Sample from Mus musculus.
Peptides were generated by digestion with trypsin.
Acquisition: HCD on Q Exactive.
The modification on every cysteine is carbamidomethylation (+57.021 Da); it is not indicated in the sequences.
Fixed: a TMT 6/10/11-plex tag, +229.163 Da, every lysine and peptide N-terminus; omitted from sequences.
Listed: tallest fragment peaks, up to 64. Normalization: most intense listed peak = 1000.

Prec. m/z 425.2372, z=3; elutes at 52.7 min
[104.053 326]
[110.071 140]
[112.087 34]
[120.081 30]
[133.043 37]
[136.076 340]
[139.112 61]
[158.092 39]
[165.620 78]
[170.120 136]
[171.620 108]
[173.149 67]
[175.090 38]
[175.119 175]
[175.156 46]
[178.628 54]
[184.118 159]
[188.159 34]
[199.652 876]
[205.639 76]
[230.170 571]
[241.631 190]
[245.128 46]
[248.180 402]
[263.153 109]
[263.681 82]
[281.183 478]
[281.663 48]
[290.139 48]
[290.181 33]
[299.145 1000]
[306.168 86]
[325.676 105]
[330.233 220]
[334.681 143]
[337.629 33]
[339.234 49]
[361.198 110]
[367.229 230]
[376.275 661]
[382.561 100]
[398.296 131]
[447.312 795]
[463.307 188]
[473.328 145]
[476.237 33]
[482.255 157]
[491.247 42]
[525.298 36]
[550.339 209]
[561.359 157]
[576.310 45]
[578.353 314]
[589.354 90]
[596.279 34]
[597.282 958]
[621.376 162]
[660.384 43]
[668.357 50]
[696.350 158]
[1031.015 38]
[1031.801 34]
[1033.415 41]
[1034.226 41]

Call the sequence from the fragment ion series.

Given a precursor m/z of 425.2372 and a charge of 3+, the neutral mass equals 1272.690 Da.

y ions in order from the C-terminus, measured from water plus a proton (19.018):
y1 376.275: +357.257 = K(+229.16)
y2 447.312: +71.037 = A
y3 578.353: +131.041 = M
Gap between the last y ion and the whole peptide (MH+): 695.34 = a gap, not read here

b fragments, read from the N-terminus, starting with one proton (1.007):
b1 367.229: +366.222 = H with the terminal +229.16
b2 482.255: +115.026 = D
b3 597.282: +115.027 = D
b4 696.350: +99.068 = V
Subtract the last b ion from the whole peptide (MH+, less water): 559.34 = a gap, not read here

Peptide matched to the spectrum: HDDVMAK, computed mass 1272.690 Da.

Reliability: near certain, 99%
Identified fragments:
immonium M	104.053
immonium H	110.071
b1^2+	184.118
intact tag	230.170
b2^2+	241.631
b3-H2O^2+	290.139
b3^2+	299.145
a1	339.234
b1	367.229
y1	376.275
y2	447.312
b2	482.255
y3	578.353
b3	597.282
a4	668.357
b4	696.350